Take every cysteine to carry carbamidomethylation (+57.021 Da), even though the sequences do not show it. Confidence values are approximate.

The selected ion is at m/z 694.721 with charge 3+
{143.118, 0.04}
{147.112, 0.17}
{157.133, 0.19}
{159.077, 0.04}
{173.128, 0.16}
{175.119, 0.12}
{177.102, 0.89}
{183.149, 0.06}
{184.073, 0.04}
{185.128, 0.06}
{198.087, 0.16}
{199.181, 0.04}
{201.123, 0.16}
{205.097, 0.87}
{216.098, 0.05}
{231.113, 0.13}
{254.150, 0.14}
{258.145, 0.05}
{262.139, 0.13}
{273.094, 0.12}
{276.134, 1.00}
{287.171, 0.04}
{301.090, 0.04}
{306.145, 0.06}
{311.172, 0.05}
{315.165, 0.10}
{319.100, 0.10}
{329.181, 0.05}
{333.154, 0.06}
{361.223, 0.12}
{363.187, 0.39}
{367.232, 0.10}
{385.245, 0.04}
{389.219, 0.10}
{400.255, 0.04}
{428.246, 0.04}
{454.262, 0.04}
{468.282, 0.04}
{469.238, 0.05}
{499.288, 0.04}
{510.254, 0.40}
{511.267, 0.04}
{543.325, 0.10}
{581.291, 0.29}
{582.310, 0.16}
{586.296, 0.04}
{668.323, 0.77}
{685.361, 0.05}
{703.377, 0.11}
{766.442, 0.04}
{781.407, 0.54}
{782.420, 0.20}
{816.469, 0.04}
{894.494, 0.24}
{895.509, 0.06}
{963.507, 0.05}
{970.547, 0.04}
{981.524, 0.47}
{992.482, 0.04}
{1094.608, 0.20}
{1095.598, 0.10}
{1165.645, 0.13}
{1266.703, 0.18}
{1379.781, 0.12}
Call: GFAIGSAVLTALSLLSAFTDK - 0.99
Modifications: none
Share of listed intensity explained: 80%
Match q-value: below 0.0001
Taxon: Phaeodactylum tricornutum
Residues the ladder does not order: G1-F2, G5-V8
Peak labels: y1 at 147.112, AI-28 internal at 157.133, SA internal at 159.077, LS-28 internal at 173.128, a2 at 177.102, AI internal at 185.128, GSA-18 internal at 198.087, LS internal at 201.123, b2 at 205.097, GSA internal at 216.098, IGS internal at 258.145, y2 at 262.139, b3 at 276.134, SAF internal at 306.145, GSAV internal at 315.165, AIGS internal at 329.181, a4 at 361.223, y3 at 363.187, AVLT internal at 385.245, b4 at 389.219, y4 at 510.254, y5 at 581.291, b7-18 at 586.296, y6 at 668.323, b8-18 at 685.361, b8 at 703.377, y15-18(2+) at 766.442, y7 at 781.407, y8 at 894.494, y9-18 at 963.507, y9 at 981.524, y10 at 1094.608, y11 at 1165.645, y12 at 1266.703, y13 at 1379.781

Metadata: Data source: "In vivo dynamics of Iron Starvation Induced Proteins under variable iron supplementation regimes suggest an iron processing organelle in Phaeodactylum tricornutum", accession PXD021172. In terms of species, the sample is from Phaeodactylum tricornutum. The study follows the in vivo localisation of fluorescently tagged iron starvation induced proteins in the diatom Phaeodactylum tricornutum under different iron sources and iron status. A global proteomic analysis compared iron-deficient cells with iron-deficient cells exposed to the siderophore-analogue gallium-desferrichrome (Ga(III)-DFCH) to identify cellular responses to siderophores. Enzymatic digestion was performed using trypsin. Spectra from Q Exactive Plus.